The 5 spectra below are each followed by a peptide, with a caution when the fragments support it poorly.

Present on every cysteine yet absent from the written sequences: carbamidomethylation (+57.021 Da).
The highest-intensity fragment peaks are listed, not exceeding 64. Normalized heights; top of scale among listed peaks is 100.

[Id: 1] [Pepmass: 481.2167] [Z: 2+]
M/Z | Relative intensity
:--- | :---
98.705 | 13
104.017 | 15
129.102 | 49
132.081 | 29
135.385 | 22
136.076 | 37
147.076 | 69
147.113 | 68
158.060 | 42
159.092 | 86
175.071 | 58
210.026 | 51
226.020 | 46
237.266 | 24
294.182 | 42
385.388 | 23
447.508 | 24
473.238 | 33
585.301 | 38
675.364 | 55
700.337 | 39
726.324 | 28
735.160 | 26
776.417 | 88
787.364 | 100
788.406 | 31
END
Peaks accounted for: y1 +K at 147.11; y2 +F at 294.18; y4 +YQ at 585.30; y5 +D at 700.34; y6 +S at 787.36; b2 +SS at 175.07; y1-H2O at 129.10; a2 at 147.08; imm(Y) at 136.08
Likeliest peptide: SSSDYQFK
Probability: 90%

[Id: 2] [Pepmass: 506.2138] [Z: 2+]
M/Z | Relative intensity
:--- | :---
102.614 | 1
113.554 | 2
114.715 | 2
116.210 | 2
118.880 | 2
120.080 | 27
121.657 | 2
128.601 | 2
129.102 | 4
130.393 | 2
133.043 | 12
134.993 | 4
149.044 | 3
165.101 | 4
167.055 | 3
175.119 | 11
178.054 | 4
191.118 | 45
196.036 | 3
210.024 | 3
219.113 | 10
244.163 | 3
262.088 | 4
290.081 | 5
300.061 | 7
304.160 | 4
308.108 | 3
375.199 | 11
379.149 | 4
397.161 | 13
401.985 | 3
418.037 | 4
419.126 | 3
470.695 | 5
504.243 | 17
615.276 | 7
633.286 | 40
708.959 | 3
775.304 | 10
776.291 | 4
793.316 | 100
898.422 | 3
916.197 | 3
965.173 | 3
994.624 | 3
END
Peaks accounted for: y1 +R at 175.12; y2 +E at 304.16; y3 +A at 375.20; y4 +E at 504.24; y5 +E at 633.29; y6 +C at 793.32; y6(2+) at 397.16; y7(2+) +F at 470.70; b2 +AF at 219.11; b3 +C at 379.15; y5-H2O at 615.28; y6-H2O at 775.30; y6-NH3 at 776.29; a2 at 191.12; CE-CO internal at 262.09; CE internal at 290.08; FC internal at 308.11; CEE internal at 419.13; imm(F) at 120.08; imm(C(cam)) at 133.04
Likeliest peptide: AFCEEAER
Probability: 99%

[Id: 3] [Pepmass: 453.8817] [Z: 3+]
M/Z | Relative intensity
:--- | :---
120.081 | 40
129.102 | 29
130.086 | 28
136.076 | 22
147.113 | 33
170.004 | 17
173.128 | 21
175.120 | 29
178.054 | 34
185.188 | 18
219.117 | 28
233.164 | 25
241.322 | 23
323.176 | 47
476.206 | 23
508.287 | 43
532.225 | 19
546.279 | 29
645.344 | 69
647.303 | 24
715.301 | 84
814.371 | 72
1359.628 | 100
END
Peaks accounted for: y1 +K at 147.11; y5 at 645.34; y5(2+) at 323.18; b6 at 715.30; b7 +V at 814.37; y1-H2O at 129.10; y1-NH3 at 130.09; p at 1359.63; imm(F) at 120.08
Likeliest peptide: DGRQEEVHFDK
Probability: 75%

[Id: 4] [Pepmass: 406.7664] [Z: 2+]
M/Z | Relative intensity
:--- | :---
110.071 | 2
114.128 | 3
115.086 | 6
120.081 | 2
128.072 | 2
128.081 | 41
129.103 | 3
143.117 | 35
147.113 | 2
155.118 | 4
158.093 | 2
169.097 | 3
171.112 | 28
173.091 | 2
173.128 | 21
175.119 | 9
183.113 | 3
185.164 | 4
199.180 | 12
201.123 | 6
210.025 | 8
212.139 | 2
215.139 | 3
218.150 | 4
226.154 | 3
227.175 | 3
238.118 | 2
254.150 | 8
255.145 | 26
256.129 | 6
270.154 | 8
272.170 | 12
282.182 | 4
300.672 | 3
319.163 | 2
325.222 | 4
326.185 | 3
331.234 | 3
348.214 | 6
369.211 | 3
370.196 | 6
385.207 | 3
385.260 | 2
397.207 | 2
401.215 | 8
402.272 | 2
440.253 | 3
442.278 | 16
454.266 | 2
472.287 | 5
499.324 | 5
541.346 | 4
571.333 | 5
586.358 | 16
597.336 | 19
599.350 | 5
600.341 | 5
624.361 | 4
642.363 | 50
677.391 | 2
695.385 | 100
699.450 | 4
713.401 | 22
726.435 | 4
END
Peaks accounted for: y1 +K at 147.11; y2 +A at 218.15; y3 +L at 331.23; y4 +A at 402.27; y5 +P at 499.32; y6 +S at 586.36; b2 +IL at 227.18; y1-H2O at 129.10; y2-NH3 at 201.12; a2 at 199.18
Likeliest peptide: ILSPALAK
Probability: 90%

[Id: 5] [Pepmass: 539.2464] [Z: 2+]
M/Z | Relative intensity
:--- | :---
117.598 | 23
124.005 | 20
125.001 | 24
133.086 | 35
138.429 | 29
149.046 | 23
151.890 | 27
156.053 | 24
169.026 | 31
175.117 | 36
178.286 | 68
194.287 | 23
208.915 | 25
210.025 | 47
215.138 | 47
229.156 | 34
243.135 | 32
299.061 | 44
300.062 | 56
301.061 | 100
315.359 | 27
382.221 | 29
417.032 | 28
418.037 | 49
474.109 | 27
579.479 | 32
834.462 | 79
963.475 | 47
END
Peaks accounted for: no ion series assigned
Likeliest peptide: none found

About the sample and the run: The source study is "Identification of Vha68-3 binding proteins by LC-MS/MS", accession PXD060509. Sample species: Drosophila melanogaster. The study identifies proteins that bind Vha68-3 in Drosophila S2 cells. HA-tagged Vha68-3 was expressed and immunoprecipitated with anti-HA beads, and bound proteins were identified by label-free LC-MS/MS and compared with a control immunoprecipitation. HA-tag immunoprecipitation from transfected S2 cells; SDS-PAGE, in-gel trypsin digestion, StageTip desalting; Easy-nLC 1200 C18 nanoLC, Orbitrap Fusion Lumos DDA with HCD; label-free quantification. Digestion protease: trypsin. The spectra were recorded on Orbitrap Fusion Lumos. Note that fragments of known charge are reported as if singly charged.